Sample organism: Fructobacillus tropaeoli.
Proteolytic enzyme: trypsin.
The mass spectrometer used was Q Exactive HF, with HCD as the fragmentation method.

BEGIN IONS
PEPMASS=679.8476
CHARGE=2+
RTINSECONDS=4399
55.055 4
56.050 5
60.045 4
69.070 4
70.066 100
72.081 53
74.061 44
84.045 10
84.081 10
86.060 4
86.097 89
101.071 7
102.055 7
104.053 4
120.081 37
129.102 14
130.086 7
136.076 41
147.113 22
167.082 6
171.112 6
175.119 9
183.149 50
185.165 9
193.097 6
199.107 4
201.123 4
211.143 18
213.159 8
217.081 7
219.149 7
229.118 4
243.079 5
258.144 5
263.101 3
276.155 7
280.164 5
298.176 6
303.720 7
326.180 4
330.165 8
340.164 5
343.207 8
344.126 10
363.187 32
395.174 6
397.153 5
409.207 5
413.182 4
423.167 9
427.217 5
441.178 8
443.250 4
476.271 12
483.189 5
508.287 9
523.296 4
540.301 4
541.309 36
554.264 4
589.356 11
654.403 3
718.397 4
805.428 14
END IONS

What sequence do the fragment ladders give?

The precursor at m/z 679.8476, charge 2+, has a neutral mass of 1357.681 Da.

In the y series, reading runs from the C-terminus and begins at water plus a proton (19.018):
y1 147.113: +128.095 = K
y2 276.155: +129.042 = E
y3 363.187: +87.032 = S
y4 476.271: +113.084 = L/I
y5 589.356: +113.085 = L/I
y6 718.397: +129.041 = E
y7 805.428: +87.031 = S
Delta (MH+ - last y): 553.26 = residues left unassigned

b ions read from the N-terminal end; the starting point is a proton (1.007):
b(n) 243.079: +242.072 = residues left unassigned
b(n) 344.126: +101.047 = T
b(n) 441.178: +97.052 = P
b(n) 554.264: +113.086 = L/I

Combined: (242.072 Da)TPLSELLSEK. These steps give only the mass of each gap. I and L are not distinguished.

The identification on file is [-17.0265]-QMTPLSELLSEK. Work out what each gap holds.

Gap 242.072 -> [-17.0265]-QM (242.073)
Its calculated mass is 1357.680 Da, and the precursor gives 1357.681.

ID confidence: almost certain
Assignments:
ion	m/z
y1	147.113
y2	276.155
y3	363.187
y4	476.271
y5	589.356
y6	718.397
y7	805.428
y9^2	508.287
b2	243.079
b3	344.126
b4	441.178
b5	554.264
y1-18	129.102
y1-17	130.086
y2-18	258.144
b4-18	423.167
a1	84.045
a4	413.182
internal TP-28	171.112
internal PL-28	183.149
internal TP	199.107
internal LS	201.123
internal PL	211.143
internal SE	217.081
internal PLS-18	280.164
internal PLS	298.176
internal LSE	330.165
internal PLSE	427.217
internal LSEL	443.250
internal PLSEL	540.301
imm S	60.045
imm P	70.066
imm T	74.061
imm K-17	84.081
imm L/I	86.097
imm Q	101.071
imm E	102.055
imm M	104.053